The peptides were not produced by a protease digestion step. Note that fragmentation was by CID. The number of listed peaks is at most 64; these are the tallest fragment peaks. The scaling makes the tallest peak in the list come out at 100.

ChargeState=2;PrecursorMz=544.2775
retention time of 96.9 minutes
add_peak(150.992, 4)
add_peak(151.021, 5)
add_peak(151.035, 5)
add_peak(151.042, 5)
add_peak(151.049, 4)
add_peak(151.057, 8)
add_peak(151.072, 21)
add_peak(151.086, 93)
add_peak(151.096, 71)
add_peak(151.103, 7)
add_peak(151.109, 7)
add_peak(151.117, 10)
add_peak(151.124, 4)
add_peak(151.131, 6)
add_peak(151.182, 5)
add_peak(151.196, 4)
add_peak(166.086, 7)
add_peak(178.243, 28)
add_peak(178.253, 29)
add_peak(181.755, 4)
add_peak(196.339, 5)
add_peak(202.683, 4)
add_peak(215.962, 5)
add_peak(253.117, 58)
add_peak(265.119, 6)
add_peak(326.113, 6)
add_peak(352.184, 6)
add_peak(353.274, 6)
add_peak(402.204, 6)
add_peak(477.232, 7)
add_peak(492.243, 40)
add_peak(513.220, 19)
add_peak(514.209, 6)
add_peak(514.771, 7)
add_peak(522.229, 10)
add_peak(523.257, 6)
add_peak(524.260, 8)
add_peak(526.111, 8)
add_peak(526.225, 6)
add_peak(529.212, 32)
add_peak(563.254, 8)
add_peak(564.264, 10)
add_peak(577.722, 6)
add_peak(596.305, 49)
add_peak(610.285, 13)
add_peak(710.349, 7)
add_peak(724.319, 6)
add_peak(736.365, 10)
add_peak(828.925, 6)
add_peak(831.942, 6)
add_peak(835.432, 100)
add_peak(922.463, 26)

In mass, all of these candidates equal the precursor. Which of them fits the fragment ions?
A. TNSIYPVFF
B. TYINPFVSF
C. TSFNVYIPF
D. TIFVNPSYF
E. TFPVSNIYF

B
The matched b and y ions number 2 for A, 10 for B, 2 for C, 2 for D and 2 for E.

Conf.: 0.99
Peaks accounted for:
166.086: y1
253.117: y2
265.119: b2
352.184: y3
492.243: b4
596.305: y5
710.349: y6
736.365: b6
835.432: b7
922.463: b8